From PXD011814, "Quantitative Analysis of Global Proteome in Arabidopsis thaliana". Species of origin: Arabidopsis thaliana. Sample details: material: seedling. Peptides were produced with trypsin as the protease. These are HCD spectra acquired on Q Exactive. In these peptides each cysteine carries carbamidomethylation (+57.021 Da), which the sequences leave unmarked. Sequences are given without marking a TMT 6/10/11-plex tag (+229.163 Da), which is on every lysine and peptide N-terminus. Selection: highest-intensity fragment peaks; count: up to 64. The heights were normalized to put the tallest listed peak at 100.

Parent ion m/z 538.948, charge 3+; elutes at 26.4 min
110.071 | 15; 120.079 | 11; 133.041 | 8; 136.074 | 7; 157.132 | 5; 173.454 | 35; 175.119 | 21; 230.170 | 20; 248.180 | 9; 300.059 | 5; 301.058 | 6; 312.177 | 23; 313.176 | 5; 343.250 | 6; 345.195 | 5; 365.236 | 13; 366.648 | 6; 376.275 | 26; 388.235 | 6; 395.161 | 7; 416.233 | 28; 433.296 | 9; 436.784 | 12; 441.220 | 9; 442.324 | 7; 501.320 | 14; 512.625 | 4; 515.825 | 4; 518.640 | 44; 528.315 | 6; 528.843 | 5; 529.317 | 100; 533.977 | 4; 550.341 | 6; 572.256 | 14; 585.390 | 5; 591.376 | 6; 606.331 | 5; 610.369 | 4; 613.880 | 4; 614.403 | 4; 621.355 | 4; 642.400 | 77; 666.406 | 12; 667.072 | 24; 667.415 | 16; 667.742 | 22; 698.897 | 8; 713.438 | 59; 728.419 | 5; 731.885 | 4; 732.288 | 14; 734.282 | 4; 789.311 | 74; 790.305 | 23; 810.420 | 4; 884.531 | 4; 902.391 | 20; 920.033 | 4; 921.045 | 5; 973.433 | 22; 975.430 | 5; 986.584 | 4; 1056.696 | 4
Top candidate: DALIALGCMEHR
Assignment confidence: 99%
Not ruled out: none in contention
Modified residues: only the fixed ones; Formula: C65[13C]4H116N19[15N]O20S2; Cleavages seen: 11 of 11; Precursor neutral mass: 1613.822 Da; Stretches of unproven order: none
What each peak is: 110.071 [H immonium] | 133.041 [C(cam) immonium] | 175.119 [y1] | 230.170 [cleaved tag] | 312.177 [y2] | 345.195 [b1] | 366.648 [y5²⁺] | 388.235 [a2] | 395.161 [y6²⁺] | 416.233 [b2] | 441.220 [y3] | 501.320 [a3] | 529.317 [b3] | 572.256 [y4] | 614.403 [a4] | 642.400 [b4] | 713.438 [b5] | 732.288 [y5] | 789.311 [y6] | 902.391 [y7] | 973.433 [y8]